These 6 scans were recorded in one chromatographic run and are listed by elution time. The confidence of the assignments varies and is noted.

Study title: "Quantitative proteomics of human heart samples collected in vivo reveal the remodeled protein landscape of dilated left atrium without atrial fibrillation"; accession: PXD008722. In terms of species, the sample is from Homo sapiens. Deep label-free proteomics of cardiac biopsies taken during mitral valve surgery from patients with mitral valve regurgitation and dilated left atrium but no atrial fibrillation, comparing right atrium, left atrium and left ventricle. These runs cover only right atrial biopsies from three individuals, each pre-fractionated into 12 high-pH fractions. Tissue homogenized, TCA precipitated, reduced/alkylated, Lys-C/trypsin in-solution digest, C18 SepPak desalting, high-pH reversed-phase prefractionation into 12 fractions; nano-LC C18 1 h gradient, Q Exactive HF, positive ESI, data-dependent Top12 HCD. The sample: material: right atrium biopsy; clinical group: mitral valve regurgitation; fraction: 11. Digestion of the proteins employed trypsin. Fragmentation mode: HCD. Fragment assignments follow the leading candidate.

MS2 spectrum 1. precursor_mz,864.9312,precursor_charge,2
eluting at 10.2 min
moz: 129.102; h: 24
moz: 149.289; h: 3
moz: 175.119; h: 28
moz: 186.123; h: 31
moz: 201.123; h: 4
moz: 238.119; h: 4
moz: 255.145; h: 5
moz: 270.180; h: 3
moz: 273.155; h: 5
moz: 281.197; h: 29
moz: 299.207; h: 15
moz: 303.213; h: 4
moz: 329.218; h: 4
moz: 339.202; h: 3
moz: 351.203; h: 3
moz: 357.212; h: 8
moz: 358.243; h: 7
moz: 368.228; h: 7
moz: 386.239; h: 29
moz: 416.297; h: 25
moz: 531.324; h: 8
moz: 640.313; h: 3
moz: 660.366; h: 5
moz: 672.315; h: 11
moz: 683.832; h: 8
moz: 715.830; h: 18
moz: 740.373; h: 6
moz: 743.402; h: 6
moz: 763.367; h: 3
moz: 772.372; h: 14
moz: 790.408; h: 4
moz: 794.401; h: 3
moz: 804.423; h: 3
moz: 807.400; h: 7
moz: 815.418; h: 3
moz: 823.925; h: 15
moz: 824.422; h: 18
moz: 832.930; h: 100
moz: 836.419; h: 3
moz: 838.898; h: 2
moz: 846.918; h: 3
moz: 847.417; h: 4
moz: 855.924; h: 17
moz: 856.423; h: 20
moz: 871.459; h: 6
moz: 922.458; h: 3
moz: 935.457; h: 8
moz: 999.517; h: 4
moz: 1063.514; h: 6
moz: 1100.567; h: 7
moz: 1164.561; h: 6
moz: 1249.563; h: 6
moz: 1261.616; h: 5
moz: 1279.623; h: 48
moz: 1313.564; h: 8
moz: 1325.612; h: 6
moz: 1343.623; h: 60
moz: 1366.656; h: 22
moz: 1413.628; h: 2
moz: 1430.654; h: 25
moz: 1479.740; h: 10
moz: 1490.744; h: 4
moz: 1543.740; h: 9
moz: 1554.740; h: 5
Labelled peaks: y1 = 175.119, y2 = 303.213, y3 = 416.297, y4 = 531.324, y5 = 660.366, y10 = 1343.623, y10 2+ = 672.315, y11 = 1430.654, y11 2+ = 715.830, y12 = 1543.740, y12 2+ = 772.372, y13 2+ = 836.419, b2 = 186.123, b3 = 299.207, b4 = 386.239, b11 = 1313.564, b13 = 1554.740, y10-H2O = 1325.612, y11-NH3 = 1413.628, y12-H2O 2+ = 763.367, b3-H2O = 281.197, b4-H2O = 368.228, a4 = 358.243, precursor-H2O 2+ = 855.924, precursor-NH3 2+ = 856.423, internal LS = 201.123, internal KLS = 329.218, internal DLK = 357.212
First choice: GKLSYTQQM(diox)EDLKR
Estimated confidence: good
Mass error: -2.0 ppm

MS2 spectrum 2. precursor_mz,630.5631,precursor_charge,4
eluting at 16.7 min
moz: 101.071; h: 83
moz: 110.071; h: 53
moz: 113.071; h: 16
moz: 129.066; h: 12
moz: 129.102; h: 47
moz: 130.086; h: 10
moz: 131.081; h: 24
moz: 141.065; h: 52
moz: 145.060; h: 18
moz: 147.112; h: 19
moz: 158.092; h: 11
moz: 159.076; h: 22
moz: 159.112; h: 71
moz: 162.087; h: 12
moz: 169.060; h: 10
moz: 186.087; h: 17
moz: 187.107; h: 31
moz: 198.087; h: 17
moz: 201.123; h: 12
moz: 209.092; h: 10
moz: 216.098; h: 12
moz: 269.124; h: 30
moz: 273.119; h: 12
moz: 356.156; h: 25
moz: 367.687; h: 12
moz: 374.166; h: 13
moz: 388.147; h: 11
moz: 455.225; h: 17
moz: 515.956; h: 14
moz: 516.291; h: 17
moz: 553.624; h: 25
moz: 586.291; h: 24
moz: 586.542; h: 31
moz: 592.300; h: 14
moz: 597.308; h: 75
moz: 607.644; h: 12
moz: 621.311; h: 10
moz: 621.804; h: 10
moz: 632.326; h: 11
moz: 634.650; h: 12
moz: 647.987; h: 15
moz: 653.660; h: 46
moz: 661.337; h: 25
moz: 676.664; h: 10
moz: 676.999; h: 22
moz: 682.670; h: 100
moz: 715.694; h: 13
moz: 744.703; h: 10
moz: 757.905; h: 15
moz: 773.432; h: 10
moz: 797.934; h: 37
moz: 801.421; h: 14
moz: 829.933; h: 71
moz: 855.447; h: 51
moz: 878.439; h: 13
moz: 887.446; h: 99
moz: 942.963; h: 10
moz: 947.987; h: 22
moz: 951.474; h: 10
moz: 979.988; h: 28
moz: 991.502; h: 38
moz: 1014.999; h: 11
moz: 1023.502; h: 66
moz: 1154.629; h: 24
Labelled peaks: y1 = 147.112, y13 2+ = 757.905, y14 2+ = 801.421, y15 2+ = 829.933, y15 3+ = 553.624, y16 2+ = 887.446, y17 2+ = 951.474, y17 3+ = 634.650, y18 2+ = 979.988, y18 3+ = 653.660, y19 2+ = 1023.502, y19 3+ = 682.670, y20 3+ = 715.694, y21 3+ = 744.703, b2 = 159.076, b4 = 374.166, y1-H2O = 129.102, y1-NH3 = 130.086, y15-CH4SO 2+ = 797.934, y16-CH4SO 2+ = 855.447, y16-H2O 2+ = 878.439, y17-NH3 2+ = 942.963, y18-CH4SO 2+ = 947.987, y19-CH4SO 2+ = 991.502, b2-H2O = 141.065, b3-H2O = 269.124, b4-H2O = 356.156, b5-H2O = 455.225, a2 = 131.081, internal SG = 145.060, internal GQ-CO = 158.092, internal SV-CO = 159.112, internal GQ = 186.087, internal SV = 187.107, internal QS-H2O = 198.087, internal QS = 216.098, internal SGQ = 273.119, internal SGQD = 388.147, imm(Q) = 101.071
First choice: GTQSVSGQDGSSQRPTPTRIPM(ox)SK isolated at M+1
Estimated confidence: good

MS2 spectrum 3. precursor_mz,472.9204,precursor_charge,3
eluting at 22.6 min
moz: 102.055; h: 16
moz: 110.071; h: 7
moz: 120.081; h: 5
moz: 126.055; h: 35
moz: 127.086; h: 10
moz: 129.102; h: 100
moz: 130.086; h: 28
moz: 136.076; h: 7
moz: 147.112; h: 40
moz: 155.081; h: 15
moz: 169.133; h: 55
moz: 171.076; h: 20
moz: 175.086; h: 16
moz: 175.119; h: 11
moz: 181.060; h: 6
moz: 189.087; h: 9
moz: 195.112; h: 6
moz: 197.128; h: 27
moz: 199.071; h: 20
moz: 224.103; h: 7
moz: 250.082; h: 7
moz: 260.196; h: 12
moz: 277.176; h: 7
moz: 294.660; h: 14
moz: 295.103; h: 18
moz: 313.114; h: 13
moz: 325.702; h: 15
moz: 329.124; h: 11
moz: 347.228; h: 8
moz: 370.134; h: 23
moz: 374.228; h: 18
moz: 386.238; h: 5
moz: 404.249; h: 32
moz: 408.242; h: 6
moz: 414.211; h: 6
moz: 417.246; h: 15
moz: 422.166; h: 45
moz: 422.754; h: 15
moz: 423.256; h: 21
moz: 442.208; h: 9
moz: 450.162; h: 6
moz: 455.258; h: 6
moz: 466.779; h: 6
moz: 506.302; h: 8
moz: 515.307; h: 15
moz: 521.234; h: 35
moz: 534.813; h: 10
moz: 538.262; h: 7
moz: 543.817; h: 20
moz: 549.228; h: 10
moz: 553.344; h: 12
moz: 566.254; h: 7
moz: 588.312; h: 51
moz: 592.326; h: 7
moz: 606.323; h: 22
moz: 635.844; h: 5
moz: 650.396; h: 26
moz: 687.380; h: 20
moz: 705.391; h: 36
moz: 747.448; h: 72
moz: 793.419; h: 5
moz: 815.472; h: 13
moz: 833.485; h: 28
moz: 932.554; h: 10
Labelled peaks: y1 = 147.112, y2 = 260.196, y3 = 347.228, y4 = 404.249, y5 = 606.323, y6 = 705.391, y7 = 833.485, y7 2+ = 417.246, y8 = 932.554, y8 2+ = 466.779, y9 2+ = 515.307, y10 2+ = 543.817, y1-H2O = 129.102, y1-NH3 = 130.086, y4-H2O = 386.238, y5-H2O = 588.312, y5-H2O 2+ = 294.660, y6-H2O = 687.380, y7-H2O = 815.472, y7-H2O 2+ = 408.242, y9-H2O 2+ = 506.302, y10-H2O 2+ = 534.813, y11-NH3 2+ = 592.326, y12-NH3 2+ = 635.844, b2-H2O = 199.071, b3-H2O = 313.114, b4-H2O = 370.134, b6-H2O = 566.254, b8-H2O = 793.419, a1 = 102.055, a2 = 189.087, internal GP-CO = 127.086, internal GP = 155.081, internal PV-CO = 169.133, internal PV = 197.128
First choice: ESNGPVKVW(ox)GSIK
Estimated confidence: fair

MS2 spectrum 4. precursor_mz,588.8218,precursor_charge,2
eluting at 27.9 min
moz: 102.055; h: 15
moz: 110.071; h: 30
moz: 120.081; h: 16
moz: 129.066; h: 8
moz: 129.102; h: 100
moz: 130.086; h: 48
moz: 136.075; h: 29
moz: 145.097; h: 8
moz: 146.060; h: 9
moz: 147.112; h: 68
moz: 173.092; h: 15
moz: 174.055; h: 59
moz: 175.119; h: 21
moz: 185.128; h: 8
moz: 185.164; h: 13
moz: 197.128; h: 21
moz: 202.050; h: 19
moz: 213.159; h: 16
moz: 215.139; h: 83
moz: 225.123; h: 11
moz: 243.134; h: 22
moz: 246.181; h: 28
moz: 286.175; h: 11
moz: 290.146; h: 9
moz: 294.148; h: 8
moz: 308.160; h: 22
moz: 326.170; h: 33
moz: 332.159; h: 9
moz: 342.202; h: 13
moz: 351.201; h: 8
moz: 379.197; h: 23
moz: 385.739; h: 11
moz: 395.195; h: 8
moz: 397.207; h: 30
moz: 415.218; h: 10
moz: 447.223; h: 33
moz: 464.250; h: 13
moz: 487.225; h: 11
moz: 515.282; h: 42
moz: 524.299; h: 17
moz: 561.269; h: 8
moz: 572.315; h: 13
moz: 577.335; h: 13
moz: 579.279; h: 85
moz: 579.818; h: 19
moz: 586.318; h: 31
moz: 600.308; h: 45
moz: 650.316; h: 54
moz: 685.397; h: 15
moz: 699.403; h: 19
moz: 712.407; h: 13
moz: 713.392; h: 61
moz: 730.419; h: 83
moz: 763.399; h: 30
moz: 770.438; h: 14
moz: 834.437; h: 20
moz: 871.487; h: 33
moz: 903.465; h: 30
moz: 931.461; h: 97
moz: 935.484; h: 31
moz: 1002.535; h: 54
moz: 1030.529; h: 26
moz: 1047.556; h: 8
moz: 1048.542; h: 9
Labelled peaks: y1 = 147.112, y2 = 246.181, y3 = 464.250, y4 = 577.335, y8 2+ = 524.299, b4 = 487.225, b5 = 600.308, b6 = 713.392, b7 = 931.461, b8 = 1030.529, y1-H2O = 129.102, y1-NH3 = 130.086, y3-NH3 = 447.223, a1 = 102.055, a5 = 572.315, a6 = 685.397, a7 = 903.465, a8 = 1002.535, precursor-H2O 2+ = 579.818
First choice: ERNSLLW(diox)VK
Estimated confidence: tentative
Runners-up: ERNSILW(diox)VK (tentative)
These differ only by I and L, which have the same mass.

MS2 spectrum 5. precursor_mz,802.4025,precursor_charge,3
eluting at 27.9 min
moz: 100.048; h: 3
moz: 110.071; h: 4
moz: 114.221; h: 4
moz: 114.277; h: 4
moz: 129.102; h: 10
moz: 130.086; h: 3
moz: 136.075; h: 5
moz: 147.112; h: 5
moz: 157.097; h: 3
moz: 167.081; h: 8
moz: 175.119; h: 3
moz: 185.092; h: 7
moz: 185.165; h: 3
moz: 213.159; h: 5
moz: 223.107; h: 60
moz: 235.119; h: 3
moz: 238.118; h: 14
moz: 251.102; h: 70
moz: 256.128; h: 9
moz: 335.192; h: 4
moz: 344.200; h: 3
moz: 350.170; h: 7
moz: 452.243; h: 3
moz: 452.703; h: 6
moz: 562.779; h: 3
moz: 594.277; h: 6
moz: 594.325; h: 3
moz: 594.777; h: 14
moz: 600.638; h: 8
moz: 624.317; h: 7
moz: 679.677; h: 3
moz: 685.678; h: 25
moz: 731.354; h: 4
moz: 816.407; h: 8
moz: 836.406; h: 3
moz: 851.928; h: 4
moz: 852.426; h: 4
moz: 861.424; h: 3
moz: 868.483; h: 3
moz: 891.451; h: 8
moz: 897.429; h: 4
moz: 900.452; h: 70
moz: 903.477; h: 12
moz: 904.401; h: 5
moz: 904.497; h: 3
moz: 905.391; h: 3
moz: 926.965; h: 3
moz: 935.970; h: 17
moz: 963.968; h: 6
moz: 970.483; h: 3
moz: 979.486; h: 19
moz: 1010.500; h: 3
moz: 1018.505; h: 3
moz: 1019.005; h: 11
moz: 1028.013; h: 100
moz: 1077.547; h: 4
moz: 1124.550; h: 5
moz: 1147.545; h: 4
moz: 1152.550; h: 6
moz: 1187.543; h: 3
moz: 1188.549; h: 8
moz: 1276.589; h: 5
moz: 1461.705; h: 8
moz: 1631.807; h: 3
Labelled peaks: y1 = 147.112, y3 = 335.192, y8 = 903.477, y8 2+ = 452.243, y9 = 1018.505, y10 = 1147.545, y11 = 1276.589, y13 = 1461.705, y13 2+ = 731.354, y15 = 1631.807, y15 2+ = 816.407, y16 2+ = 851.928, y17 2+ = 900.452, y18 2+ = 935.970, y19 2+ = 979.486, y20 2+ = 1028.013, y20 3+ = 685.678, y21 2+ = 1077.547, b2 = 251.102, b3 = 350.170, y1-H2O = 129.102, y1-NH3 = 130.086, y17-H2O 2+ = 891.451, y18-H2O 2+ = 926.965, y19-H2O 2+ = 970.483, y20-H2O 2+ = 1019.005, a2 = 223.107, internal PS-CO = 157.097, internal PS-H2O = 167.081, internal PS = 185.092, internal PSA-H2O = 238.118, internal PSA = 256.128, imm(H) = 110.071, imm(Y) = 136.075, y16 2+ M+1 = 852.426
First choice: SYVPSAPAGLGKEEDAGRFHSTK isolated at M+1
Estimated confidence: firm

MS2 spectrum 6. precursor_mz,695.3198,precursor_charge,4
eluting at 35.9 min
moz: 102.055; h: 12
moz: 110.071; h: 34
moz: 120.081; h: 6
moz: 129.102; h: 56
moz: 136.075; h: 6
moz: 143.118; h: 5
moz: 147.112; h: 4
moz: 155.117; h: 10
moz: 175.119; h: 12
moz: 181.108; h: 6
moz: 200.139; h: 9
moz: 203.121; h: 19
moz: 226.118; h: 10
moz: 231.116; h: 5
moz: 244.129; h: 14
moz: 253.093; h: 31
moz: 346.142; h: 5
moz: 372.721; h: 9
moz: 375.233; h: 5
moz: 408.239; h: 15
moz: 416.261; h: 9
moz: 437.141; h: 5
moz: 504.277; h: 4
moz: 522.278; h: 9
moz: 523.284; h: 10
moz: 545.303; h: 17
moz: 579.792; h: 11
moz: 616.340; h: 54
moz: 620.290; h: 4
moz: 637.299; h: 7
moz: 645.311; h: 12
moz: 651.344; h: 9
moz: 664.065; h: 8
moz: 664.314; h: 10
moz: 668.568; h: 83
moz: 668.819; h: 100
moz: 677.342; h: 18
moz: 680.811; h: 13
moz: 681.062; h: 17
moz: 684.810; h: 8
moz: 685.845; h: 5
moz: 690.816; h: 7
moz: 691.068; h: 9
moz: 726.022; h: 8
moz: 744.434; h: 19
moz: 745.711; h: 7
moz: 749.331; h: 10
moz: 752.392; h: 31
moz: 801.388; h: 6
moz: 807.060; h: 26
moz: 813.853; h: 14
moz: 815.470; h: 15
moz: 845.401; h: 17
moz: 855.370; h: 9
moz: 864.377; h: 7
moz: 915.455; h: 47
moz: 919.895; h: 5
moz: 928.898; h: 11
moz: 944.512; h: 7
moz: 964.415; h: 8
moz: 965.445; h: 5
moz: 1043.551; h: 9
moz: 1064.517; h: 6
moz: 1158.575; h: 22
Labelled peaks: -
First choice: no peptide assigned